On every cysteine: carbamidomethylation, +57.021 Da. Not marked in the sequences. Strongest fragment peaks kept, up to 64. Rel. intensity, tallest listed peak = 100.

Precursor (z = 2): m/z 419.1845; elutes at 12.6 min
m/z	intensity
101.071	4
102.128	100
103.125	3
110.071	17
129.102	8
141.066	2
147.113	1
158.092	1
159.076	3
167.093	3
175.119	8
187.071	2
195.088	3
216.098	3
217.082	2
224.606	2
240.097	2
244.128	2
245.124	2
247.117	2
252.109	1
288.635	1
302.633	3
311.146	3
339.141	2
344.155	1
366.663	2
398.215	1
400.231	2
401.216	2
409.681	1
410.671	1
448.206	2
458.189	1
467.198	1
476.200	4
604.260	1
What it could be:
1. HGSGHQQS: favoured
Peak identities: 195.088: b2 +HG, 339.141: b4 +SG, 476.200: b5 +H, 604.260: b6 +Q, 302.633: b6++, 366.663: b7++ +Q, 216.098: y2-H2O, 217.082: y2-NH3, 344.155: y3-H2O, 458.189: b5-H2O, 167.093: a2, 311.146: a4, 448.206: a5, 410.671: parent-NH3++, 101.071: imm Q, 110.071: imm H

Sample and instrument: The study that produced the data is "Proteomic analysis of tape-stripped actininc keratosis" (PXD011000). The material is from Homo sapiens. Sample conditions: material: skin stratum corneum (tape strip); clinical group: actinic keratosis lesion. For digestion, trypsin was used. Spectra were recorded on Q Exactive using HCD fragmentation.